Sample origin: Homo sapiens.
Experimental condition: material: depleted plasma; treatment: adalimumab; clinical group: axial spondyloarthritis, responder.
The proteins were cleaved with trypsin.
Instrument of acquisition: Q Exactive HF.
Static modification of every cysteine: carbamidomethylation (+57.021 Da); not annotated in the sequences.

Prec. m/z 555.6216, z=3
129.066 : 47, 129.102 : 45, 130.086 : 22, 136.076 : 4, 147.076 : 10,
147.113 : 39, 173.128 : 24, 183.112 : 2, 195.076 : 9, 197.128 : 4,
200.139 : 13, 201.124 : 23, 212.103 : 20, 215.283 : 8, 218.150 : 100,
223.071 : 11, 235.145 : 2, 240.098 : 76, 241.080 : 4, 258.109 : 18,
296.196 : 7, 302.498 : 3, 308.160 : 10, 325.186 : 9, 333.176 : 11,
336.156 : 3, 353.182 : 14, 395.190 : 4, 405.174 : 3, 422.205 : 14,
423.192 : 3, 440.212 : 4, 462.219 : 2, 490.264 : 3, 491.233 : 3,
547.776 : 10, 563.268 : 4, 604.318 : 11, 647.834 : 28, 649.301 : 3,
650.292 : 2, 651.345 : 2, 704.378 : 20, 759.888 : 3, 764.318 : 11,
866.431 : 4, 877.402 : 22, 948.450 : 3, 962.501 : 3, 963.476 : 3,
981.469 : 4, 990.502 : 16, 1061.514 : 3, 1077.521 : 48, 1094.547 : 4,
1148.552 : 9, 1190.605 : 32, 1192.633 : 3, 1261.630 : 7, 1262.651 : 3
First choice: EQLSLLDRFTEDAK
Match probability: 99%
Lower-ranked matches: none in contention
PTMs: none; Calculated monoisotopic mass: 1663.8417 Da; Intensity explained: 65%; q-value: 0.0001; Protein match: Alpha-1-antichymotrypsin (SERPINA3, P01011); Precursor neutral mass: 1663.843 Da; Residues whose order the peaks leave open: E1-Q2, R8-F9
Peak labels:
129.102 y1-H2O
130.086 y1-NH3
147.113 y1
200.139 y2-H2O
201.124 y2-NH3
218.150 y2
240.098 b2-H2O
241.080 b2-NH3
258.109 b2
333.176 y3
353.182 b3-H2O
440.212 b4-H2O
462.219 y4
491.233 y8(2+)
547.776 y9(2+)
563.268 y5
604.318 y10(2+)
647.834 y11(2+)
704.378 y12(2+)
866.431 y7
981.469 y8
1077.521 y9-NH3
1094.547 y9
1190.605 y10-NH3